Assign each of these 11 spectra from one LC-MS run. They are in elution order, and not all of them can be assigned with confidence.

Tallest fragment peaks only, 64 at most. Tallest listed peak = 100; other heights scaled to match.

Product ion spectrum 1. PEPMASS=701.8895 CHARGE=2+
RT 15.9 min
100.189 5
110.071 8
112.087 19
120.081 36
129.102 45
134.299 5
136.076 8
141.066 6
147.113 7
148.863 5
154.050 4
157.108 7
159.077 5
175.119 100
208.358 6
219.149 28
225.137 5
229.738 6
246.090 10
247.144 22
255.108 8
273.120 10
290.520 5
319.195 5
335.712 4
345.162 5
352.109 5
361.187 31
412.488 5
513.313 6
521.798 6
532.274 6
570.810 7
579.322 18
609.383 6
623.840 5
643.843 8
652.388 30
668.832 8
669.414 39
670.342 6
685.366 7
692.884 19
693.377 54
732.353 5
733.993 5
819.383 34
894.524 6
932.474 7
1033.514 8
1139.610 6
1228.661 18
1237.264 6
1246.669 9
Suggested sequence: VFNMNKPGALRR, probable
Monoisotopic mass: 1401.7663 Da; Intensity explained: 59%; Backbone bonds with an ion: 4 of 11; Residues whose order the peaks leave open: V1-F2, M4-K6, P7-R11
Peaks accounted for:
  112.087 immonium R-NH3
  120.081 immonium F
  157.108 y1-H2O
  175.119 y1
  219.149 a2
  246.090 NM internal
  247.144 b2
  361.187 b3
  521.798 y9 2+
  643.843 y11-NH3 2+
  652.388 y6-NH3
  669.414 y6
  692.884 precursor-H2O 2+
  693.377 precursor-NH3 2+
  894.524 y8-NH3
  1139.610 y10-NH3
  1228.661 b11
Probably co-isolated: GTNVTISAEGAQEK, charge 2, m/z 702.85; its peaks: y1 147.113, b2 159.077, b3 273.120, y5 532.274, y7 732.353, y8 819.383, y9 932.474, y10 1033.514

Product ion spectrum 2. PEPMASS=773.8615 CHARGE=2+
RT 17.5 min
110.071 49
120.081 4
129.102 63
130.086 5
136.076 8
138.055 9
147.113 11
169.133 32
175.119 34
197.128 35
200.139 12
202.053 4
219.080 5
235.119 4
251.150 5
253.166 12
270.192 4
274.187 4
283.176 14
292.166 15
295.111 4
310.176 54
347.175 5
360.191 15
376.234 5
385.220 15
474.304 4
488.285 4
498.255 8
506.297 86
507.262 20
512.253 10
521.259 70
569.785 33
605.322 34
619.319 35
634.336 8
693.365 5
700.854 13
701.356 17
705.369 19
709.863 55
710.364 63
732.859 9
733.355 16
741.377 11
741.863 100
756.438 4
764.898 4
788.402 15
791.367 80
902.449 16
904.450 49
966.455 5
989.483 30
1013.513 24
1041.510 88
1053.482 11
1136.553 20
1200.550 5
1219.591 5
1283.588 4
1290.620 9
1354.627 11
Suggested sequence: KAM[Oxidation]FSNM[Oxidation]AC[Carbamidomethyl]SLVR, probable
Monoisotopic mass: 1545.7102 Da; Intensity explained: 21%; Backbone bonds with an ion: 9 of 12; Residues whose order the peaks leave open: K1-A2, N6-M7, S10-L11
Peaks accounted for:
  120.081 immonium F
  175.119 y1
  200.139 b2
  274.187 y2
  283.176 b3-CH4SO
  347.175 b3
  474.304 y4
  634.336 y5
  705.369 y6
  741.863 precursor-CH4SO 2+
  902.449 y8-CH4SO
  966.455 y8
  989.483 y9-CH4SO
  1053.482 y9
  1136.553 y10-CH4SO
  1200.550 y10
  1283.588 y11-CH4SO
  1354.627 y12-CH4SO
Probably co-isolated: LRDQYDIHPVYK, charge 2, m/z 773.90; its peaks: y1 147.113, b2 270.192, y2 310.176, b3 385.220, y4 506.297, y6 756.438, b6 791.367, b7 904.450, b8 1041.510

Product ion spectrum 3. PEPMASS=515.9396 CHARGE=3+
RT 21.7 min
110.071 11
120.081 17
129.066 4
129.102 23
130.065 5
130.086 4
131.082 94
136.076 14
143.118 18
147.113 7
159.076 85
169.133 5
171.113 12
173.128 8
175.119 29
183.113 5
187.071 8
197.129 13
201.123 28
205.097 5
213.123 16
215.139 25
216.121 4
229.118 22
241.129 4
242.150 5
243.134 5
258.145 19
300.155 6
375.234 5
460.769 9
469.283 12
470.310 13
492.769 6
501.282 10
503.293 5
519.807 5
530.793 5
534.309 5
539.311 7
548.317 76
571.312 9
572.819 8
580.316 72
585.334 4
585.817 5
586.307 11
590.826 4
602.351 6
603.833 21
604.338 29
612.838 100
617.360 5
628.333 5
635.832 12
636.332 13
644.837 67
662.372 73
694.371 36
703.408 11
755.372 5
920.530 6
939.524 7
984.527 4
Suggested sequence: SAVEGTPVRDLVM[Oxidation]R, secure
Monoisotopic mass: 1544.7981 Da; Intensity explained: 74%; Backbone bonds with an ion: 7 of 13; Residues whose order the peaks leave open: S1-A2, G5-T6, P7-D10, L11-V12
Peaks accounted for:
  131.082 a2
  143.118 AV-CO internal
  159.076 b2
  169.133 PV-CO internal
  171.113 AV internal
  175.119 y1
  187.071 EG internal
  197.129 PV internal
  201.123 VE-CO internal
  229.118 VE internal
  258.145 b3
  300.155 AVE internal
  469.283 y8-CH4SO 2+
  470.310 y4-CH4SO
  492.769 y8-NH3 2+
  501.282 y8 2+
  534.309 y4
  548.317 y10-CH4SO 2+
  571.312 y10-H2O 2+
  580.316 y10 2+
  585.334 y5-CH4SO
  603.833 b12-H2O 2+
  612.838 b12 2+
  635.832 y11-H2O 2+
  636.332 y11-H2O 2+ M+1
  644.837 y11 2+
  662.372 y12-CH4SO 2+
  694.371 y12 2+
  984.527 y8-NH3
Probably co-isolated: EILQDNKVTQSLR, charge 3, m/z 515.29; its peaks: b2 243.134, y3 375.234, y4 503.293, y5 604.338, y6 703.408

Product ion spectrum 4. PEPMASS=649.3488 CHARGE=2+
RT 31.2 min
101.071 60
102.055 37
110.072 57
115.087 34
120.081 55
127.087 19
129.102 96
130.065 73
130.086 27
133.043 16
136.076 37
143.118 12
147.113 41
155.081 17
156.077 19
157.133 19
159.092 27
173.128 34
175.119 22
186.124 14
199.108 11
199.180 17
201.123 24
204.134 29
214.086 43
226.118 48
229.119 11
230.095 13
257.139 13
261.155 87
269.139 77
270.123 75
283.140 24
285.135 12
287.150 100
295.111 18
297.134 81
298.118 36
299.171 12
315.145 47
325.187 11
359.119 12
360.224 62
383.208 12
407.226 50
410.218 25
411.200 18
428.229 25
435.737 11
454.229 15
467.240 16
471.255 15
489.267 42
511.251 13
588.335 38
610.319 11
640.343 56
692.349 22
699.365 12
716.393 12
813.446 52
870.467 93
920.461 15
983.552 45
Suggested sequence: QWLGPQVEVGGK, secure
Monoisotopic mass: 1296.6826 Da; Intensity explained: 68%; Backbone bonds with an ion: 10 of 11; Residues whose order the peaks leave open: Q1-W2
Peaks accounted for:
  101.071 a1
  102.055 immonium E
  127.087 GP-CO internal
  129.102 y1-H2O
  130.086 y1-NH3
  147.113 y1
  155.081 GP internal
  159.092 immonium W
  186.124 y2-H2O
  201.123 VE-CO internal
  204.134 y2
  226.118 PQ internal
  229.119 VE internal
  261.155 y3
  283.140 GPQ internal
  287.150 a2
  297.134 b2-H2O
  298.118 b2-NH3
  315.145 b2
  325.187 PQV internal
  360.224 y4
  407.226 y8 2+
  410.218 b3-H2O
  411.200 b3-NH3
  428.229 b3
  435.737 y9 2+
  454.229 PQVE internal
  467.240 b4-H2O
  471.255 y5-H2O
  489.267 y5
  588.335 y6
  610.319 PQVEVG internal
  640.343 precursor-H2O 2+
  692.349 b6-H2O
  699.365 y7-NH3
  716.393 y7
  813.446 y8
  870.467 y9
  920.461 b8-H2O
  983.552 y10

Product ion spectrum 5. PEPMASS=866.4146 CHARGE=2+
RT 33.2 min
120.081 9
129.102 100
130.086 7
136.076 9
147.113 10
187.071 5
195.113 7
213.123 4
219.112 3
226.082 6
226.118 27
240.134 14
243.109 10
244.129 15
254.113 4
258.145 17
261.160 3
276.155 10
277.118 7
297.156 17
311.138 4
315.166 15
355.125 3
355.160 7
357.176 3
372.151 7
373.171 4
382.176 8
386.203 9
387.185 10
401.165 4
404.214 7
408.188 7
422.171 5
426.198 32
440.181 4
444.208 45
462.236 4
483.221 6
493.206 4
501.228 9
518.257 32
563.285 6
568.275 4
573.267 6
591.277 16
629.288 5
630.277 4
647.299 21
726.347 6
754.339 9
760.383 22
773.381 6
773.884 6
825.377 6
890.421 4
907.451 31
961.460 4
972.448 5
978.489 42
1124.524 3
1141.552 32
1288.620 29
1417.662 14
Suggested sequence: ADKEFYAFLENQEK, secure
Monoisotopic mass: 1730.8152 Da; Intensity explained: 89%; Backbone bonds with an ion: 12 of 13; Residues whose order the peaks leave open: A1-D2
Peaks accounted for:
  120.081 immonium F
  129.102 y1-H2O
  130.086 y1-NH3
  136.076 immonium Y
  147.113 y1
  187.071 b2
  219.112 AF internal
  243.109 NQ internal
  244.129 DK internal
  258.145 y2-H2O
  261.160 FL internal
  276.155 y2
  277.118 EF internal
  297.156 b3-H2O
  311.138 FY internal
  315.166 b3
  355.160 DKE-H2O internal
  357.176 LEN internal
  372.151 ENQ internal
  373.171 DKE internal
  382.176 FYA internal
  386.203 y3-H2O
  387.185 y3-NH3
  404.214 y3
  422.171 EFY-H2O internal
  426.198 b4-H2O
  440.181 EFY internal
  444.208 b4
  501.228 y4-NH3
  518.257 y4
  563.285 a5
  568.275 KEFY internal
  573.267 b5-H2O
  591.277 b5
  629.288 y5-H2O
  630.277 y5-NH3
  647.299 y5
  726.347 a6
  754.339 b6
  760.383 y6
  773.381 y12 2+
  773.884 y12 2+ M+1
  825.377 b7
  890.421 y7-NH3
  907.451 y7
  961.460 y8-NH3
  972.448 b8
  978.489 y8
  1124.524 y9-NH3
  1141.552 y9
  1288.620 y10
  1417.662 y11

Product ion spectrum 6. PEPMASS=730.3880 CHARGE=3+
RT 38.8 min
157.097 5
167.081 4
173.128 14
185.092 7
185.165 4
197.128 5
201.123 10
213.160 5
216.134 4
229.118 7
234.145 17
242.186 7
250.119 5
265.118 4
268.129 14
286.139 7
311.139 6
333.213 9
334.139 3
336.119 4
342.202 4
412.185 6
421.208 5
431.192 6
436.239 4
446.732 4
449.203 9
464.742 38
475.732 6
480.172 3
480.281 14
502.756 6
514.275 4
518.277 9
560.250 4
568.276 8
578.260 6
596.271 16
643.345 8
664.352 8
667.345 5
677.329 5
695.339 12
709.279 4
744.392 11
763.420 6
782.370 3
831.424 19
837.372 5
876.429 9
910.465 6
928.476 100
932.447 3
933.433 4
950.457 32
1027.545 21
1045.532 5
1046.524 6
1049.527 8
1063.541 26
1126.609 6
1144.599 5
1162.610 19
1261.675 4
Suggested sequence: LKTQGSGYDLVVPSTYFVSK, secure
Monoisotopic mass: 2188.1416 Da; Intensity explained: 79%; Backbone bonds with an ion: 11 of 19; Residues whose order the peaks leave open: L1-K2, T3-D9, S19-K20
Peaks accounted for:
  157.097 PS-CO internal
  167.081 PS-H2O internal
  185.092 PS internal
  185.165 LV-CO internal
  197.128 VP internal
  201.123 DL-CO internal
  213.160 LV internal
  216.134 y2-H2O
  229.118 DL internal
  234.145 y2
  242.186 b2
  265.118 TY internal
  268.129 PST-H2O internal
  286.139 PST internal
  311.139 YF internal
  333.213 y3
  336.119 GYD internal
  412.185 TYF internal
  449.203 GYDL internal
  464.742 y8 2+
  475.732 b9 2+
  480.281 y4
  514.275 y9 2+
  596.271 PSTYF internal
  643.345 y5
  695.339 PSTYFV internal
  744.392 y6
  831.424 y7
  910.465 y8-H2O
  928.476 y8
  932.447 b9-H2O
  933.433 b9-NH3
  950.457 b9
  1027.545 y9
  1045.532 b10-H2O
  1046.524 b10-NH3
  1063.541 b10
  1126.609 y10
  1144.599 b11-H2O
  1162.610 b11
  1261.675 b12

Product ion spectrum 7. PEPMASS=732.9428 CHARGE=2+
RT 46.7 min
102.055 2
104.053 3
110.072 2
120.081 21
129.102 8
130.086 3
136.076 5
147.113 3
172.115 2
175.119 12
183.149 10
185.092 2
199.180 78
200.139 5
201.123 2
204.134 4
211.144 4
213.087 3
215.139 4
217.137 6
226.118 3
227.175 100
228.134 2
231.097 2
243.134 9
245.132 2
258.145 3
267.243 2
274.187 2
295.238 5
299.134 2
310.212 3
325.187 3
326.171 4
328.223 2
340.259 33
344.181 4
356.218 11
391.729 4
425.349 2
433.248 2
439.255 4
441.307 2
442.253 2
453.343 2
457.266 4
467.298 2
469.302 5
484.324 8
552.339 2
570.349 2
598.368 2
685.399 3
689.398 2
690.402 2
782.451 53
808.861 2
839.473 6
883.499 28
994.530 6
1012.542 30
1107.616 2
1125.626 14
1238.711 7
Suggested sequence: LILLETPSNPLVR, secure
Monoisotopic mass: 1463.8712 Da; Intensity explained: 82%; Backbone bonds with an ion: 10 of 12; Residues whose order the peaks leave open: P10-L11
Peaks accounted for:
  102.055 immonium E
  175.119 y1
  183.149 PL-CO internal
  185.092 PS internal
  199.180 a2
  211.144 PL internal
  213.087 ET-H2O internal
  215.139 LE-CO internal
  227.175 b2
  231.097 ET internal
  243.134 LE internal
  274.187 y2
  299.134 PSN internal
  310.212 PLV internal
  325.187 NPL internal
  326.171 LET-H2O internal
  340.259 b3
  344.181 LET internal
  356.218 LLE internal
  391.729 y7 2+
  425.349 a4
  433.248 y8-H2O 2+
  442.253 y8 2+
  453.343 b4
  457.266 LLET internal
  467.298 y4-NH3
  469.302 ILLE internal
  484.324 y4
  598.368 y5
  685.399 y6
  782.451 y7
  883.499 y8
  994.530 y9-H2O
  1012.542 y9
  1107.616 y10-H2O
  1125.626 y10
  1238.711 y11

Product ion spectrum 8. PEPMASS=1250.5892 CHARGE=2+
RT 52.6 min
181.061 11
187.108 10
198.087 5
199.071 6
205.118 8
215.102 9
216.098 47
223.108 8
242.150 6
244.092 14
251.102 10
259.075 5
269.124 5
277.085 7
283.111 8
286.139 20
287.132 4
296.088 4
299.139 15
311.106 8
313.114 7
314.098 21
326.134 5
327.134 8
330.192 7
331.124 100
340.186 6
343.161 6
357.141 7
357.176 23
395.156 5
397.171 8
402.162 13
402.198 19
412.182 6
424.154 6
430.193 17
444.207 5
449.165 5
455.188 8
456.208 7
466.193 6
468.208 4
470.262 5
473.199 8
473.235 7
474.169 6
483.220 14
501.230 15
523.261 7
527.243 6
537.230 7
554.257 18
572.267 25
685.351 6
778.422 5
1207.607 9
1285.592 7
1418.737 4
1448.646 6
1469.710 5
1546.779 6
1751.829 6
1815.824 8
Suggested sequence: SQDVAAINTAVHPLEFEM[Oxidation]YYSV, probable
Monoisotopic mass: 2499.1628 Da; Intensity explained: 78%; Backbone bonds with an ion: 9 of 21; Residues whose order the peaks leave open: S1-Q2, N8-H12, P13-E15, F16-Y20, S21-V22
Peaks accounted for:
  187.108 y2-H2O
  198.087 b2-H2O
  199.071 b2-NH3
  205.118 y2
  215.102 DV internal
  216.098 b2
  223.108 YS-CO internal
  242.150 VAA internal
  244.092 QD internal
  251.102 YS internal
  259.075 EM[Oxidation]-H2O internal
  269.124 NTA-H2O internal
  277.085 EM[Oxidation] internal
  283.111 M[Oxidation]Y-CO internal
  286.139 DVA internal
  287.132 NTA internal
  299.139 YY-CO internal
  311.106 M[Oxidation]Y internal
  313.114 b3-H2O
  314.098 b3-NH3
  327.134 YY internal
  331.124 b3
  340.186 PLE internal
  343.161 QDV internal
  357.176 DVAA internal
  402.198 a4
  412.182 b4-H2O
  424.154 FEM[Oxidation] internal
  430.193 b4
  473.235 a5
  474.169 M[Oxidation]YY internal
  483.220 b5-H2O
  501.230 b5
  554.257 b6-H2O
  572.267 b6
  685.351 b7
  1207.607 b12
  1546.779 b15
  1751.829 y15-CH4SO
  1815.824 y15

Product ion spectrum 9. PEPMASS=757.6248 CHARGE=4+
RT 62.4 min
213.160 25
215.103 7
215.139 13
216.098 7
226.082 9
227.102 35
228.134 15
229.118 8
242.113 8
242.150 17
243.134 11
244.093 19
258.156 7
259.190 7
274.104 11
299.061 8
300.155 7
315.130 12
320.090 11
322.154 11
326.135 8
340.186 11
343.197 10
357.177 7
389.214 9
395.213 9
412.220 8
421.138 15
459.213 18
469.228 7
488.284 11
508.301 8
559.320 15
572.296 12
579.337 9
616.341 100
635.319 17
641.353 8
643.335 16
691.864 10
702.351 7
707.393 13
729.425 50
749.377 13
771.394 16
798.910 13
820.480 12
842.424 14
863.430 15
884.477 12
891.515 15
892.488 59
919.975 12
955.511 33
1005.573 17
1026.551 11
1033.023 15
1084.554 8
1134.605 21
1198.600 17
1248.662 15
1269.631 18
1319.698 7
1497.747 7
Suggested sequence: GIATSLTGDM[Oxidation]PEIEVDAINEALQALHM[Oxidation]R, secure
Monoisotopic mass: 3026.4689 Da; Intensity explained: 45%; Backbone bonds with an ion: 17 of 27; Residues whose order the peaks leave open: G1-A3, S5-M10, P11-E12, A17-I18, M27-R28
Peaks accounted for:
  242.150 b3
  258.156 y2-CH4SO
  274.104 TGD internal
  300.155 DAI internal
  315.130 NEA internal
  320.090 GDM[Oxidation] internal
  322.154 y2
  340.186 PEI internal
  343.197 b4
  357.177 INE internal
  395.213 y3-CH4SO
  412.220 b5-H2O
  421.138 TGDM[Oxidation] internal
  459.213 y3
  469.228 PEIE internal
  508.301 y4-CH4SO
  572.296 y4
  579.337 y5-CH4SO
  643.335 y5
  691.864 y12 2+
  707.393 y6-CH4SO
  749.377 y13 2+
  771.394 y6
  798.910 y14 2+
  820.480 y7-CH4SO
  863.430 y15 2+
  884.477 y7
  891.515 y8-CH4SO
  919.975 y16 2+
  955.511 y8
  1033.023 y18 2+
  1084.554 y9
  1134.605 y10-CH4SO
  1198.600 y10
  1497.747 y13

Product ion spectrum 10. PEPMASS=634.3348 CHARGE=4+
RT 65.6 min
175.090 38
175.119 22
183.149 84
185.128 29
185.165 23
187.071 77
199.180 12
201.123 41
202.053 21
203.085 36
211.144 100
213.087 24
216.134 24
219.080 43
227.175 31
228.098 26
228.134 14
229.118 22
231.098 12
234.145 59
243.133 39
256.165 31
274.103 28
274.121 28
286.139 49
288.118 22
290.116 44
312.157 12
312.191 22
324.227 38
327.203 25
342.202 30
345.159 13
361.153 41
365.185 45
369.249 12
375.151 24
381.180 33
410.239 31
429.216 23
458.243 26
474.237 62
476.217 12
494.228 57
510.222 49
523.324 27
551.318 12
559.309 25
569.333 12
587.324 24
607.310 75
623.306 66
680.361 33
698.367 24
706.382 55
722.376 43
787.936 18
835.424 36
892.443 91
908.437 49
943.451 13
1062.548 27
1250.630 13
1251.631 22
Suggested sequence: AM[Oxidation]AALLSGETPLLSTGLGEVLEMSK, secure
Monoisotopic mass: 2533.3019 Da; Intensity explained: 48%; Backbone bonds with an ion: 14 of 24; Residues whose order the peaks leave open: A1-M2, S7-L13, S14-T15, G16-L17, S24-K25
Peaks accounted for:
  216.134 y2-H2O
  219.080 b2
  228.134 GLG internal
  234.145 y2
  256.165 AAL internal
  274.103 SGE internal
  286.139 GEV internal
  288.118 GET internal
  290.116 b3
  312.191 TPL internal
  324.227 PLL internal
  342.202 EVL internal
  361.153 b4
  365.185 y3
  369.249 AALL internal
  375.151 SGET internal
  410.239 b5-CH4SO
  474.237 b5
  476.217 y4-H2O
  494.228 y4
  523.324 b6-CH4SO
  569.333 PLLSTG internal
  587.324 b6
  607.310 y5
  706.382 y6
  835.424 y7
  892.443 y8
  943.451 b10-H2O
  1062.548 y10
  1250.630 y12

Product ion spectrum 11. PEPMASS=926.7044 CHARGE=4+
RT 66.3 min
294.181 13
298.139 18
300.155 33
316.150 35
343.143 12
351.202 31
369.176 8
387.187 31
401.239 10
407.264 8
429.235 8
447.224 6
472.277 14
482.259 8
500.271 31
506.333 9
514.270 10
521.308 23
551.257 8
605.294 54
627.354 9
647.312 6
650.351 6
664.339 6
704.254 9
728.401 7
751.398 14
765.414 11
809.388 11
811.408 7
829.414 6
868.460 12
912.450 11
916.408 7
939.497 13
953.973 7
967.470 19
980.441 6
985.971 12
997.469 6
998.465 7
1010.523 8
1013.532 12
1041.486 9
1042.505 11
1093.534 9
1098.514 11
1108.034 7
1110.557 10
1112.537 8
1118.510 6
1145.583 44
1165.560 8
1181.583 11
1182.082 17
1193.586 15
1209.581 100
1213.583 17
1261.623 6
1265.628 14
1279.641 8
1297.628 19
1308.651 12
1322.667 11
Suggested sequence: GELFGPNGPQLPAPNMLM[Oxidation]MDRIPLMSETEGLFGK, favoured; or GELFGPNGPQLPAPNMLMM[Oxidation]DRIPLMSETEGLFGK, outside chance
The site of the modification is ambiguous.
Peaks accounted for, taking the likeliest candidate:
  300.155 b3
  343.143 PNM internal
  351.202 y3
  447.224 b4
  521.308 y5
  650.351 y6
  751.398 y7
  809.388 y21 3+
  912.450 y16 2+
  953.973 y17-CH4SO 2+
  967.470 y9
  980.441 b10-NH3
  985.971 y17 2+
  997.469 b10
  998.465 b10 M+1
  1042.505 y18 2+
  1093.534 b11-NH3
  1098.514 y10
  1108.034 y19 2+
  1110.557 b11
  1181.583 y21-CH4SO 2+
  1182.082 y21-CH4SO 2+ M+1
  1193.586 y11-H2O
  1213.583 y21 2+
  1261.623 b13-NH3
  1265.628 y23-CH4SO 2+
  1297.628 y23 2+
  1308.651 y12

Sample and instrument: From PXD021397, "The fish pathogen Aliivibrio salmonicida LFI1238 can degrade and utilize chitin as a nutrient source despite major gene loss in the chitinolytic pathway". The sample was taken from Aliivibrio salmonicida LFI1238. Cultures in minimal medium with 1% beta-chitin harvested at mid-exponential phase; supernatant, pellet and chitin-bound fractions; BugBuster lysis, TCA precipitation, short SDS-gel cleanup, in-gel trypsin digestion, C18 ZipTip; label-free LC-MS/MS on Q Exactive. Conditions of this sample: strain: LFI1238; medium: minimal medium with 1% beta-chitin as sole carbon source; time: mid-exponential phase. Proteins were proteolysed with trypsin. Peptides were fragmented with HCD and the spectra were recorded on Q Exactive.